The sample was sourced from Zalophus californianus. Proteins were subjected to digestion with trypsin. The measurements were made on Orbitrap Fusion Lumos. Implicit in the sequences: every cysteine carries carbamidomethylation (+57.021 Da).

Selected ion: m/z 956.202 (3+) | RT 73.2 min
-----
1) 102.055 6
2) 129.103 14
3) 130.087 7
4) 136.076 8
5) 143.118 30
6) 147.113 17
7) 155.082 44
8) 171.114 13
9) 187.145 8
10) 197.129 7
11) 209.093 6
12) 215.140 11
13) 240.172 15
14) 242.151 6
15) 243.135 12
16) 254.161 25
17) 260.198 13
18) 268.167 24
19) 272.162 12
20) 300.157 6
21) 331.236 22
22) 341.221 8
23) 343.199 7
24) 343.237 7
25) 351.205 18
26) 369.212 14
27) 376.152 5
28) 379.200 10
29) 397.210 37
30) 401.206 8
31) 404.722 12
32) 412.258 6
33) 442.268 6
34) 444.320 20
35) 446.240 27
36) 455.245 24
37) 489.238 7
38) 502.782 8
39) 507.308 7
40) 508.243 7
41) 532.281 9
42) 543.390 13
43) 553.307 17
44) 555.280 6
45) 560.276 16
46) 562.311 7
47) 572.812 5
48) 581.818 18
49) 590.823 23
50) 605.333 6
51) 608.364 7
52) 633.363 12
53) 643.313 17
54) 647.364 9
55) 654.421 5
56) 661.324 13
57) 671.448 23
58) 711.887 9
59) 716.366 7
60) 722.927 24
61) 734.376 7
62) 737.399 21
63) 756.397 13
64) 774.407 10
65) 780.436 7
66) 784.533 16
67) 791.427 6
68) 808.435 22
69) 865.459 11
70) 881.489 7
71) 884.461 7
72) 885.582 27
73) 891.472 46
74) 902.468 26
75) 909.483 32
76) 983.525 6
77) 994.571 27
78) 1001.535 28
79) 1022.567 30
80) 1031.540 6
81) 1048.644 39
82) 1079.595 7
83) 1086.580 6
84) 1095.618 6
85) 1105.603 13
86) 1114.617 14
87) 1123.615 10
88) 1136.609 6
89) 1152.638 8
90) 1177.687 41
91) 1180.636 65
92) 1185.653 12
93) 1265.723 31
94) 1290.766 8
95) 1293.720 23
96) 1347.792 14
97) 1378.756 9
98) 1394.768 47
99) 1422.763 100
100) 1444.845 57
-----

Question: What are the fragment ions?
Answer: y1+ at 147.113 | y2+ at 260.198 | y3+ at 331.236 | y4+ at 444.320 | y5+ at 543.390 | y6+ at 671.448 | y7+ at 784.533 | y8+ at 885.582 | y9+ at 1048.644 | y10+ at 1177.687 | y11+ at 1290.766 | y12+ at 1347.792 | y13+ at 1444.845 | y13++ at 722.927 | b2+ at 254.161 | b5+ at 507.308 | b7+ at 737.399 | b8+ at 808.435 | b8++ at 404.722 | b9+ at 909.483 | b9++ at 455.245 | b10+ at 1022.567 | b11+ at 1123.615 | b11++ at 562.311 | b12+ at 1180.636 | b12++ at 590.823 | b13+ at 1293.720 | b13++ at 647.364 | b14+ at 1422.763 | b14++ at 711.887 | y1-H2O+ at 129.103 | y1-NH3+ at 130.087 | y6-NH3+ at 654.421 | b9-H2O+ at 891.472 | b9-H2O++ at 446.240 | b10-H2O++ at 502.782 | b11-H2O+ at 1105.603 | b11-H2O++ at 553.307 | b12-H2O++ at 581.818 | a8+ at 780.436 | a9+ at 881.489 | a10+ at 994.571 | a11+ at 1095.618 | a12+ at 1152.638 | a13+ at 1265.723 | a14+ at 1394.768 | internal-GL-CO at 143.118 | internal-PG at 155.082 | internal-GL at 171.114 | internal-TI-CO at 187.145 | internal-TI-H2O at 197.129 | internal-TI at 215.140 | internal-IQ at 242.151 | internal-LE at 243.135 | internal-PGI at 268.167 | internal-ITG at 272.162 | internal-GLE at 300.157 | internal-IQV at 341.221 | internal-TIQ at 343.199 | internal-GLEP at 397.210 | internal-VTEA at 401.206 | internal-QVIA at 412.258 | internal-TIQV at 442.268 | internal-PGVTEA at 555.280 | internal-PGIEY at 560.276 | internal-PGIEYT at 661.324 | imm E at 102.055 | imm Y at 136.076

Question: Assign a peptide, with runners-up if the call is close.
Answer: PRPGVTEATITGLEPGIEYTIQVIALK [99%]

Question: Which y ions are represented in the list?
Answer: y1, y2, y3, y4, y5, y6, y7, y8, y9, y10, y11, y12 and y13.

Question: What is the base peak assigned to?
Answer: The peak at m/z 1422.763 is assigned to b14+, which represents the first 14 residues (PRPGVTEATITGLE), charge 1+.

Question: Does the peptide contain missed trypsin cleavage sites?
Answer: Missed cleavages: none.